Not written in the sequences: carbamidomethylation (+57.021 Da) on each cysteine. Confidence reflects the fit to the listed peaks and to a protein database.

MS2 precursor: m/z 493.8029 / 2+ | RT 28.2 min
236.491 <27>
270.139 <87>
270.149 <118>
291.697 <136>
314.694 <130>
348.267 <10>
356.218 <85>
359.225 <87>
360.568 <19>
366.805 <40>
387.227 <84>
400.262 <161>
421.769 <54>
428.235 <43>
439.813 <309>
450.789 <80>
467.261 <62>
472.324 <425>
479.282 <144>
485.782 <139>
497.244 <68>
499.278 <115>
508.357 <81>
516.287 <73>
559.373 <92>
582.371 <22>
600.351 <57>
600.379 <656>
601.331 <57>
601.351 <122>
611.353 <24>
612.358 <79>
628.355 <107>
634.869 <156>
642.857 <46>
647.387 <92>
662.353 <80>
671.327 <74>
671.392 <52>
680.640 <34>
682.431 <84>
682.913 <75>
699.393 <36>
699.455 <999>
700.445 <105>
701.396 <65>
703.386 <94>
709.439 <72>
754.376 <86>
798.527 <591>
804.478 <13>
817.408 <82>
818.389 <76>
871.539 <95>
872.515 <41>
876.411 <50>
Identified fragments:
472.32  y4
600.38  y5
699.46  y6
798.53  y7
387.23  b4
628.36  b6
682.43  y6-NH3
270.15  b3-H2O
Top hit: STVVQLLAR
Estimated probability: 99%
Close rivals: none
Modifications: none; Formula: C43H79N13O13; Error: -0.8 ppm; Bond coverage: 5 of 8

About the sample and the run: The biological material was derived from Nicotiana benthamiana. Proteins were proteolysed with trypsin.